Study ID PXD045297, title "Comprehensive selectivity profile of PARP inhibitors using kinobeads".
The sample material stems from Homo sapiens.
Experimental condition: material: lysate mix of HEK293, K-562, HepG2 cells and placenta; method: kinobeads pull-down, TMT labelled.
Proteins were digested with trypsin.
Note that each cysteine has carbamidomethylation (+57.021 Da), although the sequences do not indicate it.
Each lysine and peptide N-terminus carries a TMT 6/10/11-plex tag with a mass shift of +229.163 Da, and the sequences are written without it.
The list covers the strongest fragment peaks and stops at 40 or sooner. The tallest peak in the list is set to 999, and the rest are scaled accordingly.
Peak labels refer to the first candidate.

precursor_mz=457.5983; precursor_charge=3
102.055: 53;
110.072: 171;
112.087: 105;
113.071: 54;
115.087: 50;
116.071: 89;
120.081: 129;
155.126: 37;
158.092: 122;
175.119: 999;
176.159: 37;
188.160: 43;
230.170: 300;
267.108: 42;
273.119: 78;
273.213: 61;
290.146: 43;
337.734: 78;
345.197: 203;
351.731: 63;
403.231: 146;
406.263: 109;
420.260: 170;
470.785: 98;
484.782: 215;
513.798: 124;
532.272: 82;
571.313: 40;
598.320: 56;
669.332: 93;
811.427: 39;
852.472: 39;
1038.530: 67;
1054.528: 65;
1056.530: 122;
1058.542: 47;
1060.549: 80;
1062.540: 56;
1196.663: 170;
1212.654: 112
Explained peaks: 175.119 (y1+) | 290.146 (y2+) | 403.231 (y3+) | 532.272 (y4+) | 669.332 (y5+) | 513.798 (y6++) | 345.197 (b1+) | 351.731 (b2++) | 420.260 (b3++) | 484.782 (b4++) | 1196.663 (b6+) | 158.092 (y1-NH3+) | 273.119 (y2-NH3+) | 267.108 (int HE) | 102.055 (imm(E)) | 110.072 (imm(H)) | 112.087 (imm(R-NH3)) | 230.170 (cleaved tag)
Best hit: DKHEIDR
Confidence: 99%
Runners-up: none found
Modified residues: only the fixed ones | Formula: C53[13C]8H101N15[15N]2O18 | Error: +0.8 ppm | Bond coverage: 6 of 6 | Neutral mass: 1369.773 Da